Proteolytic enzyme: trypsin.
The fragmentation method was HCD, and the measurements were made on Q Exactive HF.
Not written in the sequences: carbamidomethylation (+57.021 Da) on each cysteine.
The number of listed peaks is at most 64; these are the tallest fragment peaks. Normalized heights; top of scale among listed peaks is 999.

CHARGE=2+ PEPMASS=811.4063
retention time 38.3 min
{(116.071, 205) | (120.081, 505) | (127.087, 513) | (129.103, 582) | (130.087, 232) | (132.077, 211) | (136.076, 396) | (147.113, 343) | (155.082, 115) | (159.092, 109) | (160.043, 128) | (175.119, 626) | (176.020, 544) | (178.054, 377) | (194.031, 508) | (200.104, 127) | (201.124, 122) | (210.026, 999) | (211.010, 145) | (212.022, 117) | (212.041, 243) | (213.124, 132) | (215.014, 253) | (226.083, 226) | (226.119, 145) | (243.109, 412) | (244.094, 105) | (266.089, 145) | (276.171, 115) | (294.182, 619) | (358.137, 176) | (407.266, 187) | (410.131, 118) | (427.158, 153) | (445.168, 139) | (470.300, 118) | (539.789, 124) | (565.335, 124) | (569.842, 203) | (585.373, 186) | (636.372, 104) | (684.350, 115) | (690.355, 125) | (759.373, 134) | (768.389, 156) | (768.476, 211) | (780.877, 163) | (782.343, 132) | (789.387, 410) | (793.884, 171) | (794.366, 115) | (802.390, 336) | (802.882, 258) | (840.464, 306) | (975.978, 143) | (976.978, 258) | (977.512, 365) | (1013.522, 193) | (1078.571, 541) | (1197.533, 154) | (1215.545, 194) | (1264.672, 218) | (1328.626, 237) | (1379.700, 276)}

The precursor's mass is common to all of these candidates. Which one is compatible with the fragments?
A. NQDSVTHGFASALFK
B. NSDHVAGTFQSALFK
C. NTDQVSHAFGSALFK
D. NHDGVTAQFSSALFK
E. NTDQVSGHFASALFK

NQDSVTHGFASALFK, labeled A. For the b and y ions, the match counts are 17 for A, 8 for B, 9 for C, 6 for D and 8 for E.

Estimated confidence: 99%
Fragment assignments: 147.113 y1, 294.182 y2, 407.266 y3, 565.335 y5, 636.372 y6, 840.464 y8, 1078.571 y10, 539.789 y10++, 1264.672 y12, 1379.700 y13, 690.355 y13++, 243.109 b2, 358.137 b3, 445.168 b4, 782.343 b7, 1215.545 b12, 1328.626 b13, 129.103 y1-H2O, 130.087 y1-NH3, 276.171 y2-H2O, 226.083 b2-NH3, 427.158 b4-H2O, 1197.533 b12-H2O, 201.124 internal VT, 244.094 internal QD, 120.081 imm(F)